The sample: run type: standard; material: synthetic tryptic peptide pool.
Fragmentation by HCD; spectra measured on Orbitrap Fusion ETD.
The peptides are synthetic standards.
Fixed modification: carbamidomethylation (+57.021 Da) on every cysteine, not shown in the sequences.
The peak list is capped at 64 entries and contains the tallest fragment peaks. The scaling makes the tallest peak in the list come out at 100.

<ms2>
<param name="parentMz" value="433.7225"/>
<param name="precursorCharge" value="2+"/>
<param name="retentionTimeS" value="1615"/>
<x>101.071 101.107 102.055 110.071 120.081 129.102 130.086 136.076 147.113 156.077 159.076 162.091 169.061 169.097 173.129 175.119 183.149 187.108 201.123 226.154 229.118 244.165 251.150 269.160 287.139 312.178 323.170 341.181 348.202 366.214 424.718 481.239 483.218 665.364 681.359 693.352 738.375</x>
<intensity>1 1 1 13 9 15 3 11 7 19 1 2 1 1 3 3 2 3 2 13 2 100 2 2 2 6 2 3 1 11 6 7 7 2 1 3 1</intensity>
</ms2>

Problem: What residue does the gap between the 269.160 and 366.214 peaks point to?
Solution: That is a gap of 97.054, so it matches proline (P) (residue mass 97.053).

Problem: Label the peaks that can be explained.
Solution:
mz,ion
156.077,y1 +H
269.160,y2 +L
366.214,y3 +P
481.239,y4 +D
681.359,y6 +SL
341.181,y6^2
738.375,y7 +G
251.150,y2-H2O
348.202,y3-H2O
169.061,b2-NH3
483.218,b5-H2O
693.352,b7-H2O
101.071,a1
424.718,parent-H2O^2
110.071,Imm-H

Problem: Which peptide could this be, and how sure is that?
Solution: QGSLDPLH
Confidence in the match: 0.99
Close rivals: none